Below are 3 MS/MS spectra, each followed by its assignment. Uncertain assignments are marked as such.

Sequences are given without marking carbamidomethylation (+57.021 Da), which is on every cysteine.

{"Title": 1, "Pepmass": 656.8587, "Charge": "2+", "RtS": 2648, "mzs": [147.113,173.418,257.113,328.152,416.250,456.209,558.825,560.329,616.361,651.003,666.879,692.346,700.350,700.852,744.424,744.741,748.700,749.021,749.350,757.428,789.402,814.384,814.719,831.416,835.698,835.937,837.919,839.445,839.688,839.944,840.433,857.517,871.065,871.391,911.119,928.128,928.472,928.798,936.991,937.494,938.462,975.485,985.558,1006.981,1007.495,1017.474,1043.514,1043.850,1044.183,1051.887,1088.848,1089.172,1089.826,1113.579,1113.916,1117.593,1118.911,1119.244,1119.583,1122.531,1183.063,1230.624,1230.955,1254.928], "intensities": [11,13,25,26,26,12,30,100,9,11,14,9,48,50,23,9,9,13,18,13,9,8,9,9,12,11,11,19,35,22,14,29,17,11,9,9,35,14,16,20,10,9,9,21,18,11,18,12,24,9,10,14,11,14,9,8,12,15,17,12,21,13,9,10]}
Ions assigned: y1 = 147.113, b2 = 257.113, b3 = 328.152, b4 = 456.209, y5 = 616.361, y6 = 744.424, y7 = 857.517, y8 = 985.558
Putative IDs:
  [Formyl]-VEAQLQELQVK [tentative]

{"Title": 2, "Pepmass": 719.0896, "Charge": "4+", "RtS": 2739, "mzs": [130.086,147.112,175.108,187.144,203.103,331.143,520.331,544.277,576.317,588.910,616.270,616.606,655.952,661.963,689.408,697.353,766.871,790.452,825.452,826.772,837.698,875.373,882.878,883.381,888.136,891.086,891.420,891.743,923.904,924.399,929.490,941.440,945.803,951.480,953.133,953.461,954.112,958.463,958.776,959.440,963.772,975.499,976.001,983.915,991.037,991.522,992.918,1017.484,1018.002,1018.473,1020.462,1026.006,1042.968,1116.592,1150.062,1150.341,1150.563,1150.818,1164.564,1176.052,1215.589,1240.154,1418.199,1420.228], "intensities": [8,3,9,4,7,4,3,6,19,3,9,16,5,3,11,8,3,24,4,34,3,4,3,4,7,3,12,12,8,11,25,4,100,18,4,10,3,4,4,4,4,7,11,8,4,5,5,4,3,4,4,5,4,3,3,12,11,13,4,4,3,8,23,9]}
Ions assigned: y1-NH3 = 130.086, y1 = 147.112, a2 = 175.108, b2 = 203.103, y5 = 576.317, y6 = 689.408, y7 = 790.452, y17^2 = 875.373, y18^2 = 923.904, y18^2 13C = 924.399, y19^2 = 959.440
Putative IDs:
  TTPPSVYPLAPGCGDTTGSSVTLGCLVK + a calcium ion in place of two protons (+37.947 Da) (site open) [tentative]

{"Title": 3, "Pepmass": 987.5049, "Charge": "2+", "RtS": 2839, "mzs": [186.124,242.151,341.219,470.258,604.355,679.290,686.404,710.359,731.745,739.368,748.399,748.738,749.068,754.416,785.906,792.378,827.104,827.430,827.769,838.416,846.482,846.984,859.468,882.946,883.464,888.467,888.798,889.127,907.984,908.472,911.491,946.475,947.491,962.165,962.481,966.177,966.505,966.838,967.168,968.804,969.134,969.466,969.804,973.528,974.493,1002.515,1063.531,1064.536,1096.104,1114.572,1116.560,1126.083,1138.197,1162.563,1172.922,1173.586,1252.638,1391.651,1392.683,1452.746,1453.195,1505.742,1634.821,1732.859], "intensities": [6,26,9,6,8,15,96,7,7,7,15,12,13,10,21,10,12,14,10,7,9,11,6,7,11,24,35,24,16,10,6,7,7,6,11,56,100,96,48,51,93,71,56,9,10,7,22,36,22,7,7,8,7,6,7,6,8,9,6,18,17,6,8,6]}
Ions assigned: b2 = 242.151, b3 = 341.219, b4 = 470.258, y6 = 679.290, y7 = 792.378, b8 = 911.491, y9 = 962.481, y10 = 1063.531, y13 = 1391.651, y16 = 1732.859
Putative IDs:
  LQVELDNVTGLLSQSDSK[Formyl] [speculative]
  LQVELDNVTGLLS[Formyl]QSDSK [speculative]
  LQVELDNVTGLLSQS[Formyl]DSK [speculative]
  LQVELDNVTGLLSQSDS[Formyl]K [speculative]
Same sequence; the site is what is uncertain.

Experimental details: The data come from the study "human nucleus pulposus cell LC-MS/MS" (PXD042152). Source species: Homo sapiens. Conditions of this sample: material: nucleus pulposus cells; treatment: control IgG pull-down; extract: co-immunoprecipitate, SDS-PAGE in-gel digest. Digestion of the proteins employed trypsin. The mass spectrometer used was Q Exactive, with HCD as the fragmentation method.